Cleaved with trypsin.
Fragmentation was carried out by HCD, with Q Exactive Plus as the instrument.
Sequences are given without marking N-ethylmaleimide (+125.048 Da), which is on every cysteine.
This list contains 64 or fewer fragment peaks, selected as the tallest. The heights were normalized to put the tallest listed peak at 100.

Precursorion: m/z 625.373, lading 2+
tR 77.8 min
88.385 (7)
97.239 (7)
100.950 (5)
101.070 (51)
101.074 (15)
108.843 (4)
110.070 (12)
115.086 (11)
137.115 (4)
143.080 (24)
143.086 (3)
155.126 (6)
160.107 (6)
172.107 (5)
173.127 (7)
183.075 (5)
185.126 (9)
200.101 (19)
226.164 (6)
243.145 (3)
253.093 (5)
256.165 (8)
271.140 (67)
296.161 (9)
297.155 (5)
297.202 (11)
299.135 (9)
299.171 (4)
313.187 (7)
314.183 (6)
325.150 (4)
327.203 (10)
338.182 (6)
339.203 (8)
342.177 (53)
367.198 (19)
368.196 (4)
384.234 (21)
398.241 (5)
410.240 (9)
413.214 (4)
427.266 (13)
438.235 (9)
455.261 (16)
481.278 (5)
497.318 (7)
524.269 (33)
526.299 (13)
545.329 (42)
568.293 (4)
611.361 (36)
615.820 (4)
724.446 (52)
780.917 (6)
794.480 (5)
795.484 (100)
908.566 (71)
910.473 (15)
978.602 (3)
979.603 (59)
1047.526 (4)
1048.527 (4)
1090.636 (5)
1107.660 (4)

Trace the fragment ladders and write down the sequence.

Precursor neutral mass is 1248.731 Da (m/z 625.373, charge state 2+).

Take water plus a proton (19.018) as the start and read the y series from the C-terminus:
y1 155.126: +136.108 = K(+8.01)
y2 226.164: +71.038 = A
y3 297.202: +71.038 = A
y4 384.234: +87.032 = S
y5 497.318: +113.084 = L/I
y6 611.361: +114.043 = N
y7 724.446: +113.085 = L/I
y8 795.484: +71.038 = A
y9 908.566: +113.082 = L/I
y10 979.603: +71.037 = A
y11 1107.660: +128.057 = Q
Last y ion to MH+: 142.08 = maybe A + A

b series, N-terminal end first, starting from the mass of a proton (1.007):
b2 143.080: +142.073 = maybe A + A
b3 271.140: +128.060 = Q
b4 342.177: +71.037 = A
b5 455.261: +113.084 = L/I
b6 526.299: +71.038 = A

These singly charged ions give only part of the sequence: [142.073 Da]QALALNLSAAK(+8). I and L are not distinguished.

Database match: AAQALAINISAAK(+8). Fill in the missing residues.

142.073 Da is AA, whose residues add up to 142.074.
Calculated mass 1248.728 Da; observed 1248.731 Da.

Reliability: 99%
Ion assignments: y8 (795.484), y9 (908.566), b3 (271.140), y10 (979.603), b4 (342.177), y7 (724.446), immonium Q (101.070), y11-H2O 2+ (545.329), y6 (611.361), b2 (143.080), y4 (384.234), AQ internal (200.101), b5 (455.261), a5 (427.266), b6 (526.299), a2 (115.086), y3 (297.202), b5-NH3 (438.235), ALA internal (256.165), y5 (497.318), QAL internal (313.187), a4 (314.183), y1 (155.126), y2 (226.164), AQ-CO internal (172.107), y8 2+ (398.241), y11-NH3 (1090.636), y1-H2O (137.115), y11 (1107.660), b4-NH3 (325.150), AIN internal (299.171), a3 (243.145)